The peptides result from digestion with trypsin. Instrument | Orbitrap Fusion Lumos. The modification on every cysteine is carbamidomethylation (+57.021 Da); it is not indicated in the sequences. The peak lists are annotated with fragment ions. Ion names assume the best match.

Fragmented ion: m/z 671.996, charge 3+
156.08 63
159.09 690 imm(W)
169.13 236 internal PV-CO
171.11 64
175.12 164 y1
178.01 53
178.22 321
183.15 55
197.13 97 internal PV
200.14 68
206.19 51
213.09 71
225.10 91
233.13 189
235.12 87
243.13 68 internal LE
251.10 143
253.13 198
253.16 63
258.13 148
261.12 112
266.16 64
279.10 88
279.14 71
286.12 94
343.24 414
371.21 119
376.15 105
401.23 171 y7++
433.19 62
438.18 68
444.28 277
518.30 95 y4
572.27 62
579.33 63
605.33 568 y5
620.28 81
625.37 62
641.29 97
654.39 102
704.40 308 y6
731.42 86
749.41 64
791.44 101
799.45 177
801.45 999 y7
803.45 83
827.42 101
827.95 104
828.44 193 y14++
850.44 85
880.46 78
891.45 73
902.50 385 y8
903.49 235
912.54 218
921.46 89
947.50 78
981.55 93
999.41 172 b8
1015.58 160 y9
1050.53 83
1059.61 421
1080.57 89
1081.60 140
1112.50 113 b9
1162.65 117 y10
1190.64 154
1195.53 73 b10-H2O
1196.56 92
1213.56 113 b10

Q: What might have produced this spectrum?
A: {"DGWNQNHFITPVSTLER": "99%"}

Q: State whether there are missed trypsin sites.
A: The peptide contains none.

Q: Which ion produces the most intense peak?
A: The ion y7 accounts for m/z 801.45: the last 7 residues (PVSTLER), charge 1+.

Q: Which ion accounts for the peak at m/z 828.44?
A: m/z 828.44: y14++, the last 14 residues (NQNHFITPVSTLER), charge 2+.